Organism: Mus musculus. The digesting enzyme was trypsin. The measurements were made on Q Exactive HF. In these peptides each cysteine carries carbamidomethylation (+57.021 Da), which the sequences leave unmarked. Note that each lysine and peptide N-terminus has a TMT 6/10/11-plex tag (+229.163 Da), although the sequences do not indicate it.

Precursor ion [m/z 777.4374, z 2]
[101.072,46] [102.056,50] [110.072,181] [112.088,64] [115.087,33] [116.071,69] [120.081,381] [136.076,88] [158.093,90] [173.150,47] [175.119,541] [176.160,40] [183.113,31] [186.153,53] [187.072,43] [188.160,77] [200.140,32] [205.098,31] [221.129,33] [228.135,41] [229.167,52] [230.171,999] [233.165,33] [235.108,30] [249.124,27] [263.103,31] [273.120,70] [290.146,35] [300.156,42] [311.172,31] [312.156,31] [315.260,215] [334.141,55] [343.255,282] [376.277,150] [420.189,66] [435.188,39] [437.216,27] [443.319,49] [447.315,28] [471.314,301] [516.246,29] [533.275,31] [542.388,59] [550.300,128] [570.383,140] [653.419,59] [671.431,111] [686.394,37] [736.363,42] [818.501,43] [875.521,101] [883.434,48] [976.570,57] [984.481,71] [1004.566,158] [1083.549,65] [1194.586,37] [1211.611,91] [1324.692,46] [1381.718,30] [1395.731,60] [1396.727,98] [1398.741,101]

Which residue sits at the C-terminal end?
R (arginine).

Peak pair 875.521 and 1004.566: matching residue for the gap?
Spacing 129.045 -> glutamate (E), residue mass 129.043.

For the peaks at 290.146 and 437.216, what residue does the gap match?
The separation is 147.070, consistent with phenylalanine (F) at residue mass 147.068.

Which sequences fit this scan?
IQVTFGELFDR [probable]

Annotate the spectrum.
175.119 [y1], 290.146 [y2], 437.216 [y3], 550.300 [y4], 736.363 [y6], 883.434 [y7], 984.481 [y8], 1083.549 [y9], 1211.611 [y10], 343.255 [b1], 471.314 [b2], 570.383 [b3], 671.431 [b4], 818.501 [b5], 875.521 [b6], 1004.566 [b7], 158.093 [y1-NH3], 273.120 [y2-NH3], 420.189 [y3-NH3], 533.275 [y4-NH3], 1194.586 [y10-NH3], 653.419 [b4-H2O], 315.260 [a1], 443.319 [a2], 542.388 [a3], 976.570 [a7], 187.072 [int. GE], 200.140 [int. QV-CO], 205.098 [int. FG], 221.129 [int. TF-CO], 228.135 [int. QV], 235.108 [int. FD-CO], 249.124 [int. TF], 263.103 [int. FD], 300.156 [int. GEL], 334.141 [int. FGE], 435.188 [int. TFGE], 101.072 [immonium Q], 102.056 [immonium E], 112.088 [immonium R-NH3], 120.081 [immonium F], 230.171 [intact tag]

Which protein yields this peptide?
Actin-binding Rho-activating protein (Abra, Q8BUZ1), residues 323 to 333.